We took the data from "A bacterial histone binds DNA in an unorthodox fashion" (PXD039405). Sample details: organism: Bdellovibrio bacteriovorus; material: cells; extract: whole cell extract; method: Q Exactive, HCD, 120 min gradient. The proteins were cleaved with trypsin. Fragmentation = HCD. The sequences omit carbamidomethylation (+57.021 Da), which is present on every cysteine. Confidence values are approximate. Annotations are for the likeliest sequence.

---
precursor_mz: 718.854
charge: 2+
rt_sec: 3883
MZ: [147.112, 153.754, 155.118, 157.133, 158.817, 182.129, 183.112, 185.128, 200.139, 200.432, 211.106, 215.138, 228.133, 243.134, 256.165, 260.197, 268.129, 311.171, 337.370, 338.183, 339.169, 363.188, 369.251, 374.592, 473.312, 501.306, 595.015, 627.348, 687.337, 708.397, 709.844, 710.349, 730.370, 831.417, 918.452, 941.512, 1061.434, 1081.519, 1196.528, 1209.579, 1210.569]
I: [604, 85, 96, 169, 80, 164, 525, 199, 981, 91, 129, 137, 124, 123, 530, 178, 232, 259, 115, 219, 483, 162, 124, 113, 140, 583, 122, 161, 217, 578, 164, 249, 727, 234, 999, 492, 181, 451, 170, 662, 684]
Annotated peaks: y1+ +K 147.112, y2+ +I 260.197, y4+ +NV 473.312, y7+ +DEN 831.417, y8+ +S 918.452, y9+ +Y 1081.519, y11+ +GA 1209.579, b2+ +QV 228.133, b2-NH3+ 211.106, b3-NH3+ 268.129, b4-H2O+ 338.183, b4-NH3+ 339.169, b10-NH3+ 1061.434, a2+ 200.139, prec-H2O++ 709.844, prec-NH3++ 710.349
Possible sequences:
* QVGAYSDENNVIK - 99%
PTMs: none | Elemental formula: C61H97N17O23 | Theoretical neutral mass: 1435.6943 Da | Bond coverage: 7 of 12 | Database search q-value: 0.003 | Measured neutral mass: 1435.693 Da | Specificity: one end was not made by the enzyme